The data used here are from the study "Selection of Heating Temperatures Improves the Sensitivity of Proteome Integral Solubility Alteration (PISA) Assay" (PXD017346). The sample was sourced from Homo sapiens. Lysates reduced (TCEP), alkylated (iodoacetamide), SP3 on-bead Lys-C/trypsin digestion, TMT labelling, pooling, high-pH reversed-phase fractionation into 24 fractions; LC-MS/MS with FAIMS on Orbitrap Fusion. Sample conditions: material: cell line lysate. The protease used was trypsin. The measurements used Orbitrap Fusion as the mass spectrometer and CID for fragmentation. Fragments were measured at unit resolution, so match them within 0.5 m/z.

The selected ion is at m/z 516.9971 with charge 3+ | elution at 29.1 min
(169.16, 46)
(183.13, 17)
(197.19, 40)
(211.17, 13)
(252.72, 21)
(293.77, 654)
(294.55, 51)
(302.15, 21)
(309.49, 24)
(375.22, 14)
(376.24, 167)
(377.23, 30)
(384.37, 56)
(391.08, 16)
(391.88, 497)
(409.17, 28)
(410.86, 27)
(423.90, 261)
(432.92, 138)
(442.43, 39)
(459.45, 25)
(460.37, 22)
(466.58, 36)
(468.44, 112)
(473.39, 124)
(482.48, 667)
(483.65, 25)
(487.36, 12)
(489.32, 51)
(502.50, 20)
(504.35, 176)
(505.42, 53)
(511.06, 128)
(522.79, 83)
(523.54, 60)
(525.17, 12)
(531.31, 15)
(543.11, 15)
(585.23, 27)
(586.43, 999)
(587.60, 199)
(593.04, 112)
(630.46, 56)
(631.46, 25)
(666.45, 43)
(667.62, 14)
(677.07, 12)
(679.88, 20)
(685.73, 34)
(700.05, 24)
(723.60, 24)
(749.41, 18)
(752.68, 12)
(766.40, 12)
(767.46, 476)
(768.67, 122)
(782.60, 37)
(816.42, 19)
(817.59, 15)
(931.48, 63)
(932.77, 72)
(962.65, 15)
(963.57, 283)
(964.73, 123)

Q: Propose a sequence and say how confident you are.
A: [+229.1629]-EPPLTPVPLK[+229.1629]
Conf.: 0.99
Competing matches: none close

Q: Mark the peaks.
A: {"y3++": 293.77, "y1": 376.24, "y1 M+1": 377.23, "b5++": 384.37, "y5++": 391.88, "b6-H2O++": 423.90, "b6++": 432.92, "y6++": 442.43, "b7-H2O++": 473.39, "b7++": 482.48, "y2": 489.32, "prec-H2O+++": 511.06, "y3": 586.43, "b4": 666.45, "b4 M+1": 667.62, "b5": 767.46, "y5": 782.60, "b7": 963.57, "b7 M+1": 964.73}